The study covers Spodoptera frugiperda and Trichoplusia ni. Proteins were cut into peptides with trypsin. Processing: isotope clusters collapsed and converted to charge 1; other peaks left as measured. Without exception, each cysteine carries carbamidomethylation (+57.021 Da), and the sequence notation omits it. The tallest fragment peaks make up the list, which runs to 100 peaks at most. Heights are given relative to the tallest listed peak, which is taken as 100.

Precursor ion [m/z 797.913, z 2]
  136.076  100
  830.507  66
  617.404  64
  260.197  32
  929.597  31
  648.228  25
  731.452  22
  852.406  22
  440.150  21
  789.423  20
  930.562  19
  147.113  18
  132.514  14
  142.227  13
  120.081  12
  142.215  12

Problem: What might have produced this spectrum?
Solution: {"EPYM[+15.9949]EVVNPFILK": "firm"}

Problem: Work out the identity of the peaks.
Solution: 120.081 immonium F | 136.076 immonium Y | 147.113 y_1 | 260.197 y_2 | 440.150 int(YM[+15.9949]E) | 617.404 y_5 | 648.228 b_5-H2O | 731.452 y_6 | 830.507 y_7 | 929.597 y_8

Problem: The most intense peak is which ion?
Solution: m/z: 136.076 | Ion: immonium Y | Description: the immonium ion of tyrosine

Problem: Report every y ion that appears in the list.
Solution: y1, y2, y5, y6, y7 and y8.